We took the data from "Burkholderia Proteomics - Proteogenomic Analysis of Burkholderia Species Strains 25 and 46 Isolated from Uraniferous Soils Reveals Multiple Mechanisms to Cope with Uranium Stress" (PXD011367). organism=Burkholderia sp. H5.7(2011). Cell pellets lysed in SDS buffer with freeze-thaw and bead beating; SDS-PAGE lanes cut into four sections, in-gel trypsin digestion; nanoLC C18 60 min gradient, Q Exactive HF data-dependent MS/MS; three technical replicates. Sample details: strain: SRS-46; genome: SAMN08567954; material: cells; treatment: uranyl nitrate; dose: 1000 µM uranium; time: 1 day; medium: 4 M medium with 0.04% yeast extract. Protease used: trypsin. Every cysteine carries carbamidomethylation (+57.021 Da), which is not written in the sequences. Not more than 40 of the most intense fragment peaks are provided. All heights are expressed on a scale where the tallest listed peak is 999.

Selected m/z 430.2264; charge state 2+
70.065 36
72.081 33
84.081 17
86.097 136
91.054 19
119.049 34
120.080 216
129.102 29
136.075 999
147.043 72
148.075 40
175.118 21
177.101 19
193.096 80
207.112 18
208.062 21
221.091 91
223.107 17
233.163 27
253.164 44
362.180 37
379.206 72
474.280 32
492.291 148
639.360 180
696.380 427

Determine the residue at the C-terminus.
G = glycine.

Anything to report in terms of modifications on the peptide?
None to report.

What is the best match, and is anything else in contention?
YGFIRFG
Probability: 99%

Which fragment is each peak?
223.11 (y2), 379.21 (y3), 492.29 (y4), 639.36 (y5), 696.38 (y6), 221.09 (b2), 362.18 (y3-17), 474.28 (y4-18), 193.10 (a2), 86.10 (immonium L/I), 120.08 (immonium F), 136.08 (immonium Y)